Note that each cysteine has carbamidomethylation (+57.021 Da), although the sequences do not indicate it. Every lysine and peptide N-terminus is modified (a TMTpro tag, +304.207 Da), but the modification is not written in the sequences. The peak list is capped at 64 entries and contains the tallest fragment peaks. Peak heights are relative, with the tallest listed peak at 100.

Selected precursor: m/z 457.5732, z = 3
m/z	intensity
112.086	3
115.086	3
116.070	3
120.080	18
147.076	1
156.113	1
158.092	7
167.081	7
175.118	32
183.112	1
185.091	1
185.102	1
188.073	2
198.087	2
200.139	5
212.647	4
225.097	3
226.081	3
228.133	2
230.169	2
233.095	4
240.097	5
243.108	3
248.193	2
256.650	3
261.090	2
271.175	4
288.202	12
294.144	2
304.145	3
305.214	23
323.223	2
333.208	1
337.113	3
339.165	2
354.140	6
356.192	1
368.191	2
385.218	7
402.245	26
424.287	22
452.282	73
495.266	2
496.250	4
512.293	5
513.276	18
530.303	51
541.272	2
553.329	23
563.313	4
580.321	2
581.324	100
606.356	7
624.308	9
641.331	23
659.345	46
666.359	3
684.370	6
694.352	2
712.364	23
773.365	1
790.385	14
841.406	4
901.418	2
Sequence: FEMEQNLR - 0.99
Elemental formula: C53[13C]7H96N14[15N]2O18S
Calculated mass: 1369.6985 Da
Error: -0.5 ppm
Explained intensity: 86%
Protein: Keratin, type I cytoskeletal 9 (KRT9, P35527)
Location: 243-250
Taxon: Homo sapiens
Observed mass: 1369.698 Da
Peak identities: 112.086 immonium R-NH3 | 120.080 immonium F | 158.092 y1-NH3 | 175.118 y1 | 200.139 internal-NL-CO | 228.133 internal-NL | 233.095 internal-EM-CO | 243.108 internal-QN | 261.090 internal-EM | 271.175 y2-NH3 | 288.202 y2 | 305.214 tag ion | 356.192 internal-QNL | 385.218 y3-NH3 | 402.245 y3 | 424.287 a1 | 452.282 b1 | 512.293 y4-H2O | 513.276 y4-NH3 | 530.303 y4 | 553.329 a2 | 563.313 b2-H2O | 581.324 b2 | 641.331 y5-H2O | 659.345 y5 | 684.370 a3 | 694.352 b3-H2O | 712.364 b3 | 773.365 y6-NH3 | 790.385 y6 | 841.406 b4 | 901.418 y7-H2O

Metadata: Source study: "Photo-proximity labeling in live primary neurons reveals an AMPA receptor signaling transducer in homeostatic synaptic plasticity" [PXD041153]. The sample comes from Rattus norvegicus. The digestion used trypsin. Instrument = Orbitrap Exploris 480. Note that fragments of known charge are reported as if singly charged.